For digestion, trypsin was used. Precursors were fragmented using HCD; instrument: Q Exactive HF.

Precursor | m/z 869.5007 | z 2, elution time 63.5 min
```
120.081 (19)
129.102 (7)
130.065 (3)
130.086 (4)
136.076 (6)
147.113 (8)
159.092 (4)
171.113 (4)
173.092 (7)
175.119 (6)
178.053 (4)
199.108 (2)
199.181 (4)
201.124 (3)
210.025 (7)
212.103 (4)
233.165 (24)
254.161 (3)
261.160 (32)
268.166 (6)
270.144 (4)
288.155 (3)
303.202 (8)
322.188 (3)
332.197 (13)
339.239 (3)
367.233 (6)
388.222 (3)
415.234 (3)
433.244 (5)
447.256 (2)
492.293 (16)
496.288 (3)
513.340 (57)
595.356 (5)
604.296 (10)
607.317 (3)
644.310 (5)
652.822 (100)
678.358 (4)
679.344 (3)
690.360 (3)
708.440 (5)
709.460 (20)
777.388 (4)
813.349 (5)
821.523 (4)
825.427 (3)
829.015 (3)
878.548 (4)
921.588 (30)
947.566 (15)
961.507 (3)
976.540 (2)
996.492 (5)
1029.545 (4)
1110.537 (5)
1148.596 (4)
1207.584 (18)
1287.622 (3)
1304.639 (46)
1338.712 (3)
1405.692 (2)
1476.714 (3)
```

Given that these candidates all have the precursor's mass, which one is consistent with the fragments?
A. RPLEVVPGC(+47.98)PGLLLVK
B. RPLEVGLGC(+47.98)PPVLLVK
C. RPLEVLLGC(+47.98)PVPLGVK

Choice C, RPLEVLLGC(+47.98)PVPLGVK.

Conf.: strong
Ion assignments:
129.102 y1-H2O
130.086 y1-NH3
147.113 y1
254.161 b2
268.166 int(PLG)
303.202 y3
367.233 int(VPLG)
496.288 b4
513.340 y5
595.356 b5
708.440 b6
709.460 y7
821.523 b7
878.548 b8
1029.545 b9